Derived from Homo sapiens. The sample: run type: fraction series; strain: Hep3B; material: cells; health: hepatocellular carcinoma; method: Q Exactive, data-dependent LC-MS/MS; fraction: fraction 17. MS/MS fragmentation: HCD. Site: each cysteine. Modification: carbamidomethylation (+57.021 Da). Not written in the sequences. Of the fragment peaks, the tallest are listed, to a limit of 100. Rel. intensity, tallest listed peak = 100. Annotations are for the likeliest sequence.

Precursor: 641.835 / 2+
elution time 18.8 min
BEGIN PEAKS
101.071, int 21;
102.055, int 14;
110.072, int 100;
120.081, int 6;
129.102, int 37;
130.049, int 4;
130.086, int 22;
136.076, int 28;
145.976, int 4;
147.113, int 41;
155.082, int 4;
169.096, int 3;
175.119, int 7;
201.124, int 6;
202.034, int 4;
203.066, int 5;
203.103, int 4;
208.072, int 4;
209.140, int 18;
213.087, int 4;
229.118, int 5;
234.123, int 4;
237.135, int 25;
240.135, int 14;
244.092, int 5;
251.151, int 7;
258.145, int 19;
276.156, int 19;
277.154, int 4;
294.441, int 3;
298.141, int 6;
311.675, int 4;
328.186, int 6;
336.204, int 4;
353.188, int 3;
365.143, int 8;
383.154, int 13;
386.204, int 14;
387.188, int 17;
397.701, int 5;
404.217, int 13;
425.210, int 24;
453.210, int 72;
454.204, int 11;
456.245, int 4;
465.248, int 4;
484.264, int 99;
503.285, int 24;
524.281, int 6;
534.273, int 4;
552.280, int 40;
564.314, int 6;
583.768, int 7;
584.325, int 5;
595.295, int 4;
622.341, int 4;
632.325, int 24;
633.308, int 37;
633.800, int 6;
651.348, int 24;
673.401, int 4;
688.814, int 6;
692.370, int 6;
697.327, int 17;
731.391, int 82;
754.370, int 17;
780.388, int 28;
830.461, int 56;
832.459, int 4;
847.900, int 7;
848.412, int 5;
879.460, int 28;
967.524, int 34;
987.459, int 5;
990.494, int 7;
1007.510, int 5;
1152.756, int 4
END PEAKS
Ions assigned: 101.071 Imm-Q | 102.055 Imm-E | 110.072 Imm-H | 129.102 y1-H2O+ | 130.086 y1-NH3+ | 147.113 y1+ | 201.124 internal SI | 203.066 b2+ | 209.140 internal HV-CO | 229.118 internal VE | 237.135 internal HV | 251.151 internal IH | 258.145 y2-H2O+ | 276.156 y2+ | 298.141 b3-H2O+ | 328.186 internal VVE | 336.204 internal HVV | 386.204 y3-H2O+ | 387.188 y3-NH3+ | 404.217 y3+ | 453.210 b4+ | 456.245 internal VEVQ | 465.248 internal HVVE | 484.264 y8++ | 503.285 y4+ | 524.281 a5+ | 534.273 b5-H2O+ | 552.280 b5+ | 584.325 y10++ | 632.325 y5+ | 651.348 b6+ | 731.391 y6+ | 780.388 b7+ | 830.461 y7+ | 879.460 b8+ | 967.524 y8+ | 990.494 b9-NH3+ | 1007.510 b9+
Best match: DSIHVVEVQEK (99%)
Calculated mass: 1281.6565 Da
Protein match: F-actin-capping protein subunit beta (CAPZB, P47756)
Protein positions: 149-159
Observed mass: 1281.655 Da